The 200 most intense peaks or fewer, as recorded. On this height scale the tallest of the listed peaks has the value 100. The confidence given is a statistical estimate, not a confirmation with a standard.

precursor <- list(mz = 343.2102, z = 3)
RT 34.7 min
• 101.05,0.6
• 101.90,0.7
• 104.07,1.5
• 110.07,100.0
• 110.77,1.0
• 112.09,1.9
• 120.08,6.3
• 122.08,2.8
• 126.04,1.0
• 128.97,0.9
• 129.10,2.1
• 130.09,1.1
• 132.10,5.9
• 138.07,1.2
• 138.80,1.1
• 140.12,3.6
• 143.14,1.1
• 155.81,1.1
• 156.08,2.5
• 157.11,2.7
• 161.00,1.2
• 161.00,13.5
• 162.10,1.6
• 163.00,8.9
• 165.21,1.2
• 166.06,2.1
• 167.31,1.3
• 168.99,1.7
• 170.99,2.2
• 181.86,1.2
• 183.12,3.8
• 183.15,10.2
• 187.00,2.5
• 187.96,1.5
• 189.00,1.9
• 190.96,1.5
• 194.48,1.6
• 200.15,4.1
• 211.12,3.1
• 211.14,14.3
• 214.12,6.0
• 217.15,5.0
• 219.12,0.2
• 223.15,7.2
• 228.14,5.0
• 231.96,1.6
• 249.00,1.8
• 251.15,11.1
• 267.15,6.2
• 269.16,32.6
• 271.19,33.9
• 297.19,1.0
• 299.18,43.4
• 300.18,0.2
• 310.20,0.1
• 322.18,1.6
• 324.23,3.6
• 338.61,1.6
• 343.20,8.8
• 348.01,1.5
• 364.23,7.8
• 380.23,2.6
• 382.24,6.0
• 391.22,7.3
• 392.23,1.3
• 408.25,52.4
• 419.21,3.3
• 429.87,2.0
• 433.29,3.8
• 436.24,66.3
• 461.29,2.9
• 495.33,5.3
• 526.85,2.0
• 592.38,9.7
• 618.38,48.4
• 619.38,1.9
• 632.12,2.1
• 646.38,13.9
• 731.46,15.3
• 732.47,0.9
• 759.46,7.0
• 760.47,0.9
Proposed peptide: RAAHPLLHL (confidence 0.99)
Mods: none | Molecular formula: C47H78N16O10 | Error: +0.1 ppm | Matched intensity: 80% | Bonds covered: 7 of 8 | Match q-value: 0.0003 | Protein: Leukocyte immunoglobulin-like receptor subfamily B member 4 (LILRB4, Q8NHJ6) | Position in protein: 159-167 | Neutral mass: 1026.609 Da
What each peak is:
132.10,y1
269.16,y2
382.24,y3
495.33,y4
592.38,y5
228.14,b2
299.18,b3
436.24,b4
267.15,b5 2+
646.38,b6
759.46,b7
380.23,b7 2+
251.15,y2-H2O
364.23,y3-H2O
211.12,b2-NH3
419.21,b4-NH3
200.15,a2
271.19,a3
408.25,a4
618.38,a6
731.46,a7
183.15,int. PL-CO
211.14,int. PL
324.23,int. PLL
461.29,int. HPLL
110.07,Imm-H
112.09,Imm-R-NH3
300.18,b3 13C
619.38,a6 13C
732.47,a7 13C
760.47,b7 13C

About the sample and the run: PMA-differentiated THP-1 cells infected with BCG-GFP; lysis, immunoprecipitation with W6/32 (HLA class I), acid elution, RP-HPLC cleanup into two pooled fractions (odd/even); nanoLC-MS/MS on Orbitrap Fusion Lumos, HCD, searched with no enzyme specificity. Conditions of this sample: organism: Homo sapiens infected with Mycobacterium bovis BCG; strain: THP-1; material: macrophage-like cells (PMA-differentiated); treatment: infection with BCG-GFP; extract: HLA class I-bound peptides (W6/32 immunoprecipitation); fraction: pooled odd HPLC fractions. These are peptides measured without any protease digest. Run on Orbitrap Fusion Lumos.